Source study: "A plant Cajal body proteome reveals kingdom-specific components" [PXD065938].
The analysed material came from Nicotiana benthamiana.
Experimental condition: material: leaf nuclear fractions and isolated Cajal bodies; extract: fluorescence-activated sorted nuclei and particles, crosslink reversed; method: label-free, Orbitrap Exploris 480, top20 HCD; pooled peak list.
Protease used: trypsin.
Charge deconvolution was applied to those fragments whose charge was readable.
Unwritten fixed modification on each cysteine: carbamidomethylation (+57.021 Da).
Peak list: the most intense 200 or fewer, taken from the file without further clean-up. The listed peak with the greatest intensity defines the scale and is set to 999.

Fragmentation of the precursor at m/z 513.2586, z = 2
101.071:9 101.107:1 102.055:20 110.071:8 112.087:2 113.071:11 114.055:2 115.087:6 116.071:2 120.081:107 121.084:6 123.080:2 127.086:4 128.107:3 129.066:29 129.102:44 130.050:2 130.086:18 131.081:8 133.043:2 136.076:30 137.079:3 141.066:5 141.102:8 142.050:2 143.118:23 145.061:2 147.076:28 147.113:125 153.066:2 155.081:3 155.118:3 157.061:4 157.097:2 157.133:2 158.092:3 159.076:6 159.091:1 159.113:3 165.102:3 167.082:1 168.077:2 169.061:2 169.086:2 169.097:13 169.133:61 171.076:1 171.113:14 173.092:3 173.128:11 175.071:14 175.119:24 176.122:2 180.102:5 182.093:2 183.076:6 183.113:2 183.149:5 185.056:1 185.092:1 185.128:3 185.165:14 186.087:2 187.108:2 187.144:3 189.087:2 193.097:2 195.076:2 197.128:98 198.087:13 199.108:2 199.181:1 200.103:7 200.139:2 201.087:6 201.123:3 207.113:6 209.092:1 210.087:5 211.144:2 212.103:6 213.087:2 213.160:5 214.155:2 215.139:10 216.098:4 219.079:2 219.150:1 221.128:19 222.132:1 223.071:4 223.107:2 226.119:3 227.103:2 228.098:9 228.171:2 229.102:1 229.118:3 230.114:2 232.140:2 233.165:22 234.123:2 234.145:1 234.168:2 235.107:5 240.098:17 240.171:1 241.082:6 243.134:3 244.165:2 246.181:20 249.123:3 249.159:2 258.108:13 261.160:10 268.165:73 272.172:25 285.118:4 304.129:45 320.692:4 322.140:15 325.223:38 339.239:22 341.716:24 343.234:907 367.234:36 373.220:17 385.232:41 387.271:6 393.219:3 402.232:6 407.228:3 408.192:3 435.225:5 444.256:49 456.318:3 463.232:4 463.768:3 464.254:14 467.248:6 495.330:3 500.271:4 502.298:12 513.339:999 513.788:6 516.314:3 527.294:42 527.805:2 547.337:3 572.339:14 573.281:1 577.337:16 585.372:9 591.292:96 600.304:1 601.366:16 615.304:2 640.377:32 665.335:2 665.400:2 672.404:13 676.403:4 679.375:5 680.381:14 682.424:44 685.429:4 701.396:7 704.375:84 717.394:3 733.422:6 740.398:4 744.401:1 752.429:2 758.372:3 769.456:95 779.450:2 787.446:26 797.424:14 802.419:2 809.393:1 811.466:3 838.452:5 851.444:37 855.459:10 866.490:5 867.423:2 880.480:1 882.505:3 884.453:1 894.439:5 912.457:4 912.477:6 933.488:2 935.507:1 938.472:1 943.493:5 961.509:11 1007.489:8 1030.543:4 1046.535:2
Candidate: SSFLM(ox)ATPR, probability 0.99
Modifications: oxidation on M5
Error: +1.4 ppm
Matched intensity: 16%
Bonds covered: 8 of 8
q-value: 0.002
Observed mass: 1024.503 Da
Peptide ends: one end was not made by the enzyme
Order not fixed by the main ion series: none
Peak identities: 120.081 = imm. F; 591.292 = y(5); 704.375 = y(6); 444.256 = y(4); 304.129 = b(3)-H2O; 527.294 = y(5)-CH4SO; 851.444 = y(7); 640.377 = y(6)-CH4SO; 147.076 = a(2); 787.446 = y(7)-CH4SO; 272.172 = y(2); 175.119 = y(1); 373.220 = y(3); 322.140 = b(3); 175.071 = b(2); 121.084 = imm. F 13C; 435.225 = b(4); 157.061 = b(2)-H2O; 408.192 = FLM(ox) internal; 407.228 = a(4); 158.092 = y(1)-NH3; 176.122 = y(1) 13C; 112.087 = imm. R-NH3; 938.472 = y(8); 573.281 = y(5)-H2O